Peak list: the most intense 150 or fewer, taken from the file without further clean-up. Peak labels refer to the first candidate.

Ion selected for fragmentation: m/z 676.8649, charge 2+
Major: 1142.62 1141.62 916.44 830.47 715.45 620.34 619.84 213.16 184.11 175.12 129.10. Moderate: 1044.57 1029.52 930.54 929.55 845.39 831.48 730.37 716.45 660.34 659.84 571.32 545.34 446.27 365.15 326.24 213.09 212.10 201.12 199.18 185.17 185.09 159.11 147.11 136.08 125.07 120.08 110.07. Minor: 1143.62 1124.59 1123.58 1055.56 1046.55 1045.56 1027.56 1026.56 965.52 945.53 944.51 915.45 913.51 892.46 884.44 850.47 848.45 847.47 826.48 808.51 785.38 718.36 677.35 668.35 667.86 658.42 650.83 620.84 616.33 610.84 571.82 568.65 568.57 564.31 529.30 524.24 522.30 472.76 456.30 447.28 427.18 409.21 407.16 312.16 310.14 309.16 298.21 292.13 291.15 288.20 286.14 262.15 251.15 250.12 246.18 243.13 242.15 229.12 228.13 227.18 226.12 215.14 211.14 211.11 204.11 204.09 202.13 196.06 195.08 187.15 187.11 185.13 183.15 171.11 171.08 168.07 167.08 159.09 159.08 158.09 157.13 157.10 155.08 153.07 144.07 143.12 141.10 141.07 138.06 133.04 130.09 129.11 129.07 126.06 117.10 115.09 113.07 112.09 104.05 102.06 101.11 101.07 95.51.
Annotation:
m/z 175.12: y_1
m/z 288.20: y_2
m/z 446.27: y_4
m/z 545.34: y_5
m/z 658.42: y_6
m/z 715.45: y_7
m/z 830.47: y_8
m/z 929.55: y_9
m/z 1044.57: y_10
m/z 1141.62: y_11
m/z 571.32: y_11++
m/z 619.84: y_12++
m/z 212.10: b_2
m/z 309.16: b_3
m/z 158.09: y_1-NH3
m/z 1026.56: y_10-H2O
m/z 610.84: y_12-H2O++
m/z 195.08: b_2-NH3
m/z 291.15: b_3-H2O
m/z 292.13: b_3-NH3
m/z 407.16: b_4-NH3
m/z 184.11: a_2
m/z 667.86: precursor-H2O++
m/z 668.35: precursor-NH3++
m/z 286.14: DGL internal
m/z 310.14: PPD internal
m/z 312.16: PDV internal
m/z 409.21: PPDV internal
m/z 427.18: PDVD internal
m/z 524.24: PPDVD internal
m/z 112.09: R-NH3 immonium
m/z 129.11: R immonium
m/z 447.28: y_4 13C
m/z 571.82: y_11++ 13C
m/z 620.34: y_12++ 13C
m/z 620.84: y_12++ 13C2
m/z 716.45: y_7 13C
m/z 831.48: y_8 13C
m/z 1027.56: y_10-H2O 13C
m/z 1142.62: y_11 13C
m/z 1143.62: y_11 13C2
Candidate: NPPDVDGLVGTIR
Probability correct: 0.99
Modifications: none
Precursor error: +4.2 ppm
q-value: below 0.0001
Order not fixed by the main ion series: G10-T11

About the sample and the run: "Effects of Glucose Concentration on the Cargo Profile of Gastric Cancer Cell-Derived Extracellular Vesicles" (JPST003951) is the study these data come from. Taxonomy: Mus musculus. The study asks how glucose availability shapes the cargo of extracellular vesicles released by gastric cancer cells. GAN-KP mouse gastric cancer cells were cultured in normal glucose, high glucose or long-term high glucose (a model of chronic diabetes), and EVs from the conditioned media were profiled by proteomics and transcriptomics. The sample: strain: GAN-KP gastric cancer cells; material: extracellular vesicles from conditioned medium. Proteins were cut into peptides with trypsin. Note that the instrument was Q Exactive.